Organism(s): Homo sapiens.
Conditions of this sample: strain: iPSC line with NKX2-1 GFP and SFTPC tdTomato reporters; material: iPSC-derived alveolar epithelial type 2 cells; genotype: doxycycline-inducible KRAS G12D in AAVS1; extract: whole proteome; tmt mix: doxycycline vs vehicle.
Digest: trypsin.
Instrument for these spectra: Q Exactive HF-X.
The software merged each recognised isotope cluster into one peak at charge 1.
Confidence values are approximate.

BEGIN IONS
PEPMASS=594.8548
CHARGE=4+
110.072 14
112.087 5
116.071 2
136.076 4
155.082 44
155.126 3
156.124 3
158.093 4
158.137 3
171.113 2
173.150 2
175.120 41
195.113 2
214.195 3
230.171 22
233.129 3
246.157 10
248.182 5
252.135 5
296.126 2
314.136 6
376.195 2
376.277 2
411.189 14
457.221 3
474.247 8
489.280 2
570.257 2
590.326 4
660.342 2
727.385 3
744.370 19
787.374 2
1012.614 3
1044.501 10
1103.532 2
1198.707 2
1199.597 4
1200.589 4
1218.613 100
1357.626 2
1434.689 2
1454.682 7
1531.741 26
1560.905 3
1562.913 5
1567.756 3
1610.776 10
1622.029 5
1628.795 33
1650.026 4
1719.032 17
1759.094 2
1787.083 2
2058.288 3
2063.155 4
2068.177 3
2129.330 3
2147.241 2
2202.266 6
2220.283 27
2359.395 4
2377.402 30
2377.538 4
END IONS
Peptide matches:
1. [+229.1629]-GLGK[+229.1629]GHK[+229.1629]FHHTIGGSR (0.90)
Calculated monoisotopic mass: 2375.3907 Da | Error: -0.3 ppm | Share of listed intensity explained: 19% | Protein's organism: Homo sapiens | Neutral mass: 2375.390 Da | Residues whose order the peaks leave open: G1-H9, G13-S15
Assignments:
- 175.120: y1
- 376.195: y4
- 489.280: y5
- 590.326: y6
- 727.385: y7
- 1650.026: b9
- 1787.083: b10
- 158.093: y1-17
- 1622.029: a9
- 1759.094: a10
- 110.072: H immonium
- 112.087: R-17 immonium
- 230.171: cleaved tag